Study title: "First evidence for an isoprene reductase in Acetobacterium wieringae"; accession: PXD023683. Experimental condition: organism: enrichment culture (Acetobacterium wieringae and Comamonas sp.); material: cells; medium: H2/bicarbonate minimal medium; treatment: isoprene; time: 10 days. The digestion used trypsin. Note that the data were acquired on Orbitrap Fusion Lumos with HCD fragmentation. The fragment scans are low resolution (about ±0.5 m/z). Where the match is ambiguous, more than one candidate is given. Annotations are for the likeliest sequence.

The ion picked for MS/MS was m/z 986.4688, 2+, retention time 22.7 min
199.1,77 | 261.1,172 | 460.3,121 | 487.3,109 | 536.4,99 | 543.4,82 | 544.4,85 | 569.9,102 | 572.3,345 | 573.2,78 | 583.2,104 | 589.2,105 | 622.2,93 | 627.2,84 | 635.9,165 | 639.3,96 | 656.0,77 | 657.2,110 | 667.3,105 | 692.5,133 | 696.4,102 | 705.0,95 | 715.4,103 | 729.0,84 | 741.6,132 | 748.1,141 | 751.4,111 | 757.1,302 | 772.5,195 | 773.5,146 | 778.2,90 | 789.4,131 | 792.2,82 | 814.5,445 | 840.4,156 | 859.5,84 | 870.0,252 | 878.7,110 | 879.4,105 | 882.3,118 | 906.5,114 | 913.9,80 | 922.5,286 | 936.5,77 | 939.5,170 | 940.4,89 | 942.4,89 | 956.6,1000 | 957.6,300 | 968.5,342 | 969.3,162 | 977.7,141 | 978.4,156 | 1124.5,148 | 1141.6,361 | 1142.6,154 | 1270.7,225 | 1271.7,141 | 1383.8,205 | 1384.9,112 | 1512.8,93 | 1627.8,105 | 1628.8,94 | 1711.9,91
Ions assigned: 199.1 (b2-NH3); 261.1 (y2); 460.3 (y4); 572.3 (b5-NH3); 573.2 (b5-NH3 13C); 589.2 (b5); 635.9 (y13²⁺); 692.5 (y14²⁺); 715.4 (y7); 748.1 (y15-H2O²⁺ or b15-H2O²⁺); 757.1 (y15²⁺ or b15²⁺); 772.5 (y8); 814.5 (y16²⁺); 859.5 (y9); 939.5 (y10-NH3); 940.4 (y10-NH3 13C); 956.6 (y10); 957.6 (y10 13C); 977.7 (precursor-H2O²⁺); 1141.6 (y12); 1142.6 (y12 13C); 1270.7 (y13); 1271.7 (y13 13C); 1383.8 (y14); 1384.9 (y14 13C); 1512.8 (y15); 1627.8 (y16); 1628.8 (y16 13C); 1711.9 (b17)
Matches:
* TNEN(+0.98)EIEGKPSGPASAQNK - likely
* TN(+0.98)ENEIEGKPSGPASAQNK - long shot
Same sequence; the site is what is uncertain.